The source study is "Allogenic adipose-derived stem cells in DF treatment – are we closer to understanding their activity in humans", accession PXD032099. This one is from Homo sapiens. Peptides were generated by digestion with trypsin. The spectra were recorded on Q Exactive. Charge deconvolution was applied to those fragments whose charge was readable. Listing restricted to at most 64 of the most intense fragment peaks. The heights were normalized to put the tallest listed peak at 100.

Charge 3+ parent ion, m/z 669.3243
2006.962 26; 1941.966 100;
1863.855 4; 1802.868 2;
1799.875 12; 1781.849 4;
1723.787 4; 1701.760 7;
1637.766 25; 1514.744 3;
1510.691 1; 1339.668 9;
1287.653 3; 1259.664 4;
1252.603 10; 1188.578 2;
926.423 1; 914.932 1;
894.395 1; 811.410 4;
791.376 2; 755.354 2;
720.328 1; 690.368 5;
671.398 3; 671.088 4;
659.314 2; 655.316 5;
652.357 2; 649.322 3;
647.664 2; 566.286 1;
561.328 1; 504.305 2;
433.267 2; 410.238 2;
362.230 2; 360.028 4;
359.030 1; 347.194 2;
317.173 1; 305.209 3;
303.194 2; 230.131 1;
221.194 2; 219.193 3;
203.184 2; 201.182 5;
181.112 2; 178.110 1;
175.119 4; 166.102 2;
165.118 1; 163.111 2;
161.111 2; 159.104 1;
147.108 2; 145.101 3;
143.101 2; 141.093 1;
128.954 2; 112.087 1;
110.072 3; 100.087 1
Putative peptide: [iTRAQ8plex]-GAAGEP[Oxidation]GRDGVP[Oxidation]GGP[Oxidation]GM[Oxidation]R
ID confidence: 0.35
Next best: something unlisted - 0.65
Measured neutral mass: 2004.951 Da
Peaks accounted for: {"175.12": "y1", "362.23": "b1", "433.27": "b2", "504.31": "b3", "561.33": "b4", "690.37": "b5", "566.29": "b9^2", "1188.58": "b10", "1287.65": "b11", "1514.74": "b14", "655.32": "y7-CH4SO", "926.42": "y10-CH4SO", "1252.60": "y13-CH4SO", "1259.66": "a11", "112.09": "immonium R-NH3", "305.21": "intact tag"}